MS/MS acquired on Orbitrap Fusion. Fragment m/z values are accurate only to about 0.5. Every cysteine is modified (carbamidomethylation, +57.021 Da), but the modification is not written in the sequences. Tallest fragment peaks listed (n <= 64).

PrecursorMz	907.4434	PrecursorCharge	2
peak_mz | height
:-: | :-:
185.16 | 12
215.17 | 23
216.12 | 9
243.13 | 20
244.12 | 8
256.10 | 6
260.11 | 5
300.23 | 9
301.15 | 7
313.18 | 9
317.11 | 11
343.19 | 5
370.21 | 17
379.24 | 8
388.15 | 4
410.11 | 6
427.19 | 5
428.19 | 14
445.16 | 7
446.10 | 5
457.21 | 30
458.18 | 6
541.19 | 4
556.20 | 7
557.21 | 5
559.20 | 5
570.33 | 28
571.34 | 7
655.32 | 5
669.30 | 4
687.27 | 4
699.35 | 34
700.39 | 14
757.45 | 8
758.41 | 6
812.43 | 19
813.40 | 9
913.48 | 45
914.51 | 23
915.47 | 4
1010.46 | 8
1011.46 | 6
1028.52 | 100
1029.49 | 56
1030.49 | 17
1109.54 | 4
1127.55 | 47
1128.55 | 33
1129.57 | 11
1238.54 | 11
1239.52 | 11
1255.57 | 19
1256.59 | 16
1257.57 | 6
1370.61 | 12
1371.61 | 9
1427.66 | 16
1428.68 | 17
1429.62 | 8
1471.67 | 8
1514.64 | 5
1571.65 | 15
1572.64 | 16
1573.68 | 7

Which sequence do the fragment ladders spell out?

The neutral mass of the precursor (m/z 907.4434, 2+) is 1812.872 Da.

y series from the C-terminal end, starting value H2O + H+ (19.018):
y ion 185.16: +166.14 = residues left unassigned
y ion 256.10: +70.94 = A
y ion 313.18: +57.08 = G
y ion 370.21: +57.03 = G
y ion 457.21: +87.00 = S
y ion 570.33: +113.12 = L/I
y ion 699.35: +129.02 = E
y ion 812.43: +113.08 = L/I
y ion 913.48: +101.05 = T
y ion 1028.52: +115.04 = D
y ion 1127.55: +99.03 = V
y ion 1255.57: +128.02 = K/Q
y ion 1370.61: +115.04 = D
y ion 1427.66: +57.05 = G
y ion 1514.64: +86.98 = S
y ion 1571.65: +57.01 = G
What remains between the final y ion and the whole peptide (MH+)? 242.23 = a gap consistent with E + L/I, or K/Q + N

Start at 1.007 (a proton) and follow the b series from the N-terminus:
b2 243.13: +242.12 = a gap consistent with E + L/I, or K/Q + N
b3 300.23: +57.10 = G
b ion 559.20: +258.97 = a gap consistent with C(+57.02) + V, or K/Q + M
b ion 687.27: +128.07 = K/Q

The steps fix [242.12 Da]GSGD(K/Q)VDTLELSGGA[166.14 Da], where a mass stands for residues that they leave open. Any L could be I.

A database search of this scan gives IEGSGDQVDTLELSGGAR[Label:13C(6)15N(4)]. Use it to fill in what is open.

242.12: IE, 242.127 by calculation
166.14: R[Label:13C(6)15N(4)], 166.109 by calculation
Total: 1812.873 Da calculated, 1812.872 Da from the precursor.

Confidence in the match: near certain
Fragment matches: 185.16 y1+; 215.17 a2+; 243.13 b2+; 256.10 y2+; 300.23 b3+; 313.18 y3+; 370.21 y4+; 427.19 b5-NH3+; 457.21 y5+; 458.18 y5+ isotope; 541.19 b6-H2O+; 559.20 b6+; 570.33 y6+; 571.34 y6+ isotope; 669.30 b7-H2O+; 687.27 b7+; 699.35 y7+; 700.39 y7+ isotope; 812.43 y8+; 813.40 y8+ isotope; 913.48 y9+; 914.51 y9+ isotope; 1010.46 y10-H2O+; 1028.52 y10+; 1029.49 y10+ isotope; 1109.54 y11-H2O+; 1127.55 y11+; 1128.55 y11+ isotope; 1238.54 y12-NH3+; 1239.52 y12-NH3+ isotope; 1255.57 y12+; 1256.59 y12+ isotope; 1370.61 y13+; 1371.61 y13+ isotope; 1427.66 y14+; 1428.68 y14+ isotope; 1514.64 y15+; 1571.65 y16+; 1572.64 y16+ isotope